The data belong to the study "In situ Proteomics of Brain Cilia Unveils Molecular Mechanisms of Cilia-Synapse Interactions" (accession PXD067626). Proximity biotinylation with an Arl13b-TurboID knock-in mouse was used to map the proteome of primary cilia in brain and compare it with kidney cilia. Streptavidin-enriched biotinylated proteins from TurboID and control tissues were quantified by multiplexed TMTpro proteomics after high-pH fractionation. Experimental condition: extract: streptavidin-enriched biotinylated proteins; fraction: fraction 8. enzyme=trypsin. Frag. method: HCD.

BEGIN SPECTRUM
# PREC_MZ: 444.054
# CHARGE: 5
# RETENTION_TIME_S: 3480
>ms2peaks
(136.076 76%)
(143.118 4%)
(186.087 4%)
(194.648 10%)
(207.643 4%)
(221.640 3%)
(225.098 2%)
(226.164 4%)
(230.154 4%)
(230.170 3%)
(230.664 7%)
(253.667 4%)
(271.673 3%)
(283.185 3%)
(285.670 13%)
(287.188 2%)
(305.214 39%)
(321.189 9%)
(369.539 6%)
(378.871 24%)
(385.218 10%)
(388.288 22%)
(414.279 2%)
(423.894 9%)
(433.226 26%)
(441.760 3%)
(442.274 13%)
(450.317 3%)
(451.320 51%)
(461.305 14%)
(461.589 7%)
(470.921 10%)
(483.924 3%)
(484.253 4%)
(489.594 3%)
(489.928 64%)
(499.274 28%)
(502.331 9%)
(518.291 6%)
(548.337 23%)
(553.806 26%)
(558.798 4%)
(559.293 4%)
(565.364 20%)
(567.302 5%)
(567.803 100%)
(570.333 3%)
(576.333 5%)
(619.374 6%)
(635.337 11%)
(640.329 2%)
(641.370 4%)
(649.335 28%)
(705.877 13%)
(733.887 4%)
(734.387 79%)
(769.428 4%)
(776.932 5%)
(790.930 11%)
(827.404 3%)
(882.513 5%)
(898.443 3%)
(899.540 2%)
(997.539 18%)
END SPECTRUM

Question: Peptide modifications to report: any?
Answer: Yes, specifically a TMTpro tag on the N-terminus and a TMTpro tag on K14.

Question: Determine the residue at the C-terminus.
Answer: That is lysine (K).

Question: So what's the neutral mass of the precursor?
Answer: In daltons, 2215.234, from (m/z − 1.00728) × 5.

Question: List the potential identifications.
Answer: (+304.21)-HQAQIDHYLGLANK(+304.21)
Est. probability: 99%
Competing matches: none

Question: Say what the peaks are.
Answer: immonium Y = 136.076, int AN = 186.087, b1++ = 221.640, y1++ = 226.164, y2++ = 283.185, b2++ = 285.670, intact tag = 305.214, b3++ = 321.189, b7+++ = 378.871, b4++ = 385.218, a1 = 414.279, b8+++ = 433.226, b5++ = 441.760, b1 = 442.274, y1 = 451.320, b9+++ = 470.921, b10+++ = 489.928, b6++ = 499.274, y2-NH3 = 548.337, b7-H2O++ = 558.798, b7-NH3++ = 559.293, y2 = 565.364, b7++ = 567.803, b2 = 570.333, y3-NH3 = 619.374, b8-H2O++ = 640.329, b3 = 641.370, b8++ = 649.335, b9++ = 705.877, b10++ = 734.387, b4 = 769.428, b11++ = 790.930, b5 = 882.513, b6 = 997.539

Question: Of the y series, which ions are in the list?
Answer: y1 and y2.